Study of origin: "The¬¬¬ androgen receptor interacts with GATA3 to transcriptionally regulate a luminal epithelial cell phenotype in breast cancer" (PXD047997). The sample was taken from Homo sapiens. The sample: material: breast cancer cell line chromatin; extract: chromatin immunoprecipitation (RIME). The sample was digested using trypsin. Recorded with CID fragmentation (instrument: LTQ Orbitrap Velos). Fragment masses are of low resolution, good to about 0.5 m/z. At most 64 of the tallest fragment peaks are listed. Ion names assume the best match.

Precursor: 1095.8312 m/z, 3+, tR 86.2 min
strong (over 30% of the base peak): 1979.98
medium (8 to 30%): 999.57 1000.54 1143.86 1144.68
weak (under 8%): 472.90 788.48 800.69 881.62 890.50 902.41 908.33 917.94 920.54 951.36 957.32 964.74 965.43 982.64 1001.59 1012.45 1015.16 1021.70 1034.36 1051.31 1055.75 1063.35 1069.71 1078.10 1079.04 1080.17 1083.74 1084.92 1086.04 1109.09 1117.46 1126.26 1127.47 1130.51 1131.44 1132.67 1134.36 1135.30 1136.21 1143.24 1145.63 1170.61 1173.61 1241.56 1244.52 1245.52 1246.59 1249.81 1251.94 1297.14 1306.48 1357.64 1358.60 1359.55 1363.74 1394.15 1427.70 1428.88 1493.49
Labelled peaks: {"b15++": 908.33, "y8": 999.57, "y8 isotope": 1000.54, "b17-H2O++": 1012.45, "b17++": 1021.70, "b18-H2O++": 1069.71, "y9": 1130.51, "y9 isotope": 1131.44, "b19++": 1143.86, "b10-H2O": 1173.61, "y10": 1244.52, "b22-H2O++": 1297.14, "b22++": 1306.48, "b12-H2O": 1358.60, "b24++": 1427.70, "y24++": 1493.49}
Possible peptides:
* ADNN[Deamidated]FN[Deamidated]KEQQNAFYEILNMPNLNEEQR (confidence 0.15)
* ADNN[Deamidated]FNKEQ[Deamidated]QNAFYEILNMPNLNEEQR (confidence 0.15)
* ADNNFN[Deamidated]KEQ[Deamidated]QNAFYEILNMPNLNEEQR (confidence 0.10)
* ADN[Deamidated]N[Deamidated]FNKEQQNAFYEILNMPNLNEEQR (confidence 0.10)
Positional isomers that this scan does not fully resolve.
Precursor neutral mass: 3284.472 Da